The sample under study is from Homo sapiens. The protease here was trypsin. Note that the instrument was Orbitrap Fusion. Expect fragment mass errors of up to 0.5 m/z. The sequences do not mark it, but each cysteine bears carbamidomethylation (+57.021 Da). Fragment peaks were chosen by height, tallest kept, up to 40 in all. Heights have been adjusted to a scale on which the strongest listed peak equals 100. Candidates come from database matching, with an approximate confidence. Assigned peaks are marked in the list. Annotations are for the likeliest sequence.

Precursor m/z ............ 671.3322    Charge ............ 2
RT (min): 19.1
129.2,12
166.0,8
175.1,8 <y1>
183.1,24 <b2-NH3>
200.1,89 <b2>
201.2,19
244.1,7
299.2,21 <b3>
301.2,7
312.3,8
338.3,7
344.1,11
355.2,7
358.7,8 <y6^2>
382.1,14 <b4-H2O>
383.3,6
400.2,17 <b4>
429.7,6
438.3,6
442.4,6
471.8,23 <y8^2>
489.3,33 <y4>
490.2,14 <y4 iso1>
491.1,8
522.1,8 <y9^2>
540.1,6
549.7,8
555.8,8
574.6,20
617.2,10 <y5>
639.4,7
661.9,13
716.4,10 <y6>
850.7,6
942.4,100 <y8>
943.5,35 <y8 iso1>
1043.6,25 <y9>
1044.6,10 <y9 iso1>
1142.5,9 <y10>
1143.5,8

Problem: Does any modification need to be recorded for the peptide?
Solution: No reportable modification.

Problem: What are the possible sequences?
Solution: AQVTPEVQPGCR
Certainty: near certain, 99%